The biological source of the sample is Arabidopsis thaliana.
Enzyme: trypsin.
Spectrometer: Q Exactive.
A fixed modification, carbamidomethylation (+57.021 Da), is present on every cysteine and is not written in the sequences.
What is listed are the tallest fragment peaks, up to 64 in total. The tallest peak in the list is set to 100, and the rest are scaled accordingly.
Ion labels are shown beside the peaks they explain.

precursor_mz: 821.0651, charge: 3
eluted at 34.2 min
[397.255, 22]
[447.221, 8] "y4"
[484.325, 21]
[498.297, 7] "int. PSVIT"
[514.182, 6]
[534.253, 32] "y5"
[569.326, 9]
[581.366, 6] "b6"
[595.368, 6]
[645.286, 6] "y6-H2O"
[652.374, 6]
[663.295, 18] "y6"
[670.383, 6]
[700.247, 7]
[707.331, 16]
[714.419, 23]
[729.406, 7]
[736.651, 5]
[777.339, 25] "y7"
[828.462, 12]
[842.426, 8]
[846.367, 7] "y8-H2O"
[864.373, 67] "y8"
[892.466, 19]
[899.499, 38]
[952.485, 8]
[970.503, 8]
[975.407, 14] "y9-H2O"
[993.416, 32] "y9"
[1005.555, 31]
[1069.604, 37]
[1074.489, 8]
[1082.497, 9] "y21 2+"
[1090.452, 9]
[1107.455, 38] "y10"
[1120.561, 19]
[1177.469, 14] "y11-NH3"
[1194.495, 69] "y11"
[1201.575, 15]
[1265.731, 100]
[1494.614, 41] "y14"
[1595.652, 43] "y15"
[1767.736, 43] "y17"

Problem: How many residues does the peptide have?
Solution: Residue count: 24.

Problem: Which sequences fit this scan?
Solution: VVVPSVITATGDQSNESNESNEGK - 99%
Probably co-isolated: NTCPVGIATQDPVLR/2 at m/z 820.93, with 484.33: y4, 828.46: y7, 899.50: y8, 1069.60: y10, 1265.73: y12